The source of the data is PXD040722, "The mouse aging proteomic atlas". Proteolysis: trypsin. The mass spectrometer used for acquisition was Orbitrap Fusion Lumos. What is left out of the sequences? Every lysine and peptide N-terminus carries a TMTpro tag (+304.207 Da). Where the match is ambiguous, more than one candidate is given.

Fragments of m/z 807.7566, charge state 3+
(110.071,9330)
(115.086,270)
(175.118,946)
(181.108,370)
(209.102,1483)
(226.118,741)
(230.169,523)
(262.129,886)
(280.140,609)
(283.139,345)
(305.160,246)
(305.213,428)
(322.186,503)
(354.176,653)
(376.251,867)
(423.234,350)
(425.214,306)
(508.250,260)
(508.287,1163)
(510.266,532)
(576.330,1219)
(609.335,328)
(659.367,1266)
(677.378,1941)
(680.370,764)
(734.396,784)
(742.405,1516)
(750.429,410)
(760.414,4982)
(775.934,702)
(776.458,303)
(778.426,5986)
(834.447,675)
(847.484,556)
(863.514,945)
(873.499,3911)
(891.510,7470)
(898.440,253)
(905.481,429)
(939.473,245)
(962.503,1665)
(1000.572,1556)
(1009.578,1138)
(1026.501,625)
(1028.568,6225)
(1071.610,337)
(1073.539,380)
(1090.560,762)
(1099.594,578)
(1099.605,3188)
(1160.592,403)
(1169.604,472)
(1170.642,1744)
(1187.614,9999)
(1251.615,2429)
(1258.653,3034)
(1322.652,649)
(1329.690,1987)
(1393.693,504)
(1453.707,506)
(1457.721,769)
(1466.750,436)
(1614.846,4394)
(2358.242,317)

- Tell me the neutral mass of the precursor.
  That works out to 2420.248 Da: (m/z − 1.00728) × 3.

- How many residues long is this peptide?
  21 residues.

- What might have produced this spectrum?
  AEATTLHAAPQGAAM(ox)AVSTFR, near certain, 99%

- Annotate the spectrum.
  1187.614: y12-CH4SO+, 110.071: imm. H, 891.510: b6+, 1028.568: b7+, 778.426: b5+, 760.414: b5-H2O+, 873.499: b6-H2O+, 1099.605: b8+, 1258.653: y13-CH4SO+, 1251.615: y12+, 1329.690: y14-CH4SO+, 677.378: b4+, 1170.642: b9+, 962.503: y10-CH4SO+, 1000.572: a7+, 209.102: internal-HA, 659.367: b4-H2O+, 576.330: b3+, 175.118: y1+, 863.514: a6+, 376.251: b1+, 680.370: y6+, 1090.560: y11-CH4SO+, 226.118: internal-PQ, 834.447: y8-CH4SO+, 354.176: internal-APQG, 1322.652: y13+, 1026.501: y10+, 280.140: internal-HAA, 510.266: y4+, 1393.693: y14+, 322.186: y2+, 1466.750: y15-CH4SO+, 905.481: y9-CH4SO+, 305.213: tag ion, 750.429: a5+, 181.108: internal-HA-CO, 423.234: y3+, 283.139: internal-PQG, 1071.610: a8+, 609.335: y5+, 425.214: internal-PQGAA, 898.440: y8+, 305.160: y2-NH3+

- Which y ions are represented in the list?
  y1, y2, y3, y4, y5, y6, y8, y10, y12, y13 and y14.

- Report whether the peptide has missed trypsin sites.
  No, none.

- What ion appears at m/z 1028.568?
  The ion at m/z 1028.568 is b7+, corresponding to the first 7 residues (AEATTLH), charge 1+.

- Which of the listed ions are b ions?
  b1, b3, b4, b5, b6, b7, b8 and b9.